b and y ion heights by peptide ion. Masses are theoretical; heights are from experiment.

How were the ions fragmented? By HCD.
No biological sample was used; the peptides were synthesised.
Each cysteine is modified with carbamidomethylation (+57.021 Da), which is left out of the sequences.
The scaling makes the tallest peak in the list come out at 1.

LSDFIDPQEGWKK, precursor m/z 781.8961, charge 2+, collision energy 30
(872.46 1.000) [y7+]
(987.49 0.480) [y8+]
(316.15 0.280) [b3+]
(463.22 0.250) [b4+]
(1100.57 0.220) [y9+]
(725.35 0.150) [y12++]
(681.84 0.140) [y11++]
(691.33 0.120) [b6+]
(624.32 0.100) [y10++]
(518.31 0.090) [y4+]
(201.12 0.070) [b2+]
(275.21 0.060) [y2+]
(1247.64 0.060) [y10+]
(1362.67 0.060) [y11+]
(147.11 0.050) [y1+]
(436.73 0.050) [y7++]
(576.30 0.050) [b5+]
(647.35 0.040) [y5+]
(1449.70 0.040) [y12+]
(494.25 0.030) [y8++]
(550.79 0.030) [y9++]
(775.41 0.030) [y6+]
(461.29 0.020) [y3+]
(1288.58 0.020) [b11+]
(1045.48 0.010) [b9+]

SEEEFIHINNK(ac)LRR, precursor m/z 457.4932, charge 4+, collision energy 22
(537.63 1.000) [y12+++]
(217.08 0.290) [b2+]
(451.60 0.140) [y10+++]
(546.82 0.140) [y8++]
(494.62 0.130) [y11+++]
(676.90 0.100) [y10++]
(478.29 0.090) [y7++]
(580.64 0.070) [y13+++]
(603.36 0.070) [y9++]
(364.88 0.040) [y8+++]
(402.58 0.040) [y9+++]
(741.42 0.030) [y11++]
(346.12 0.010) [b3+]
(421.75 0.010) [y6++]

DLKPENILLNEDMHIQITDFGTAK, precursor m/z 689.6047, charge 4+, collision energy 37
(810.44 1.000) [b7+]
(697.35 0.990) [b6+]
(523.29 0.550) [y5+]
(147.11 0.450) [y1+]
(980.50 0.450) [y9+]
(739.36 0.420) [y7+]
(1093.59 0.360) [y10+]
(218.15 0.320) [y2+]
(229.12 0.310) [b2+]
(852.45 0.300) [y8+]
(376.22 0.290) [y4+]
(860.40 0.260) [y15++]
(923.52 0.230) [b8+]
(583.31 0.220) [b5+]
(916.95 0.210) [y16++]
(615.83 0.200) [y11++]
(638.31 0.200) [y6+]
(681.35 0.190) [y12++]
(319.20 0.160) [y3+]
(1230.65 0.140) [y11+]
(357.21 0.100) [b3+]
(803.38 0.100) [y14++]
(349.18 0.090) [b6++]
(738.86 0.080) [y13++]
(640.35 0.050) [b11++]
(870.44 0.050) [b23+++]
(1361.69 0.050) [y12+]
(462.26 0.040) [b8++]
(763.38 0.040) [b13++]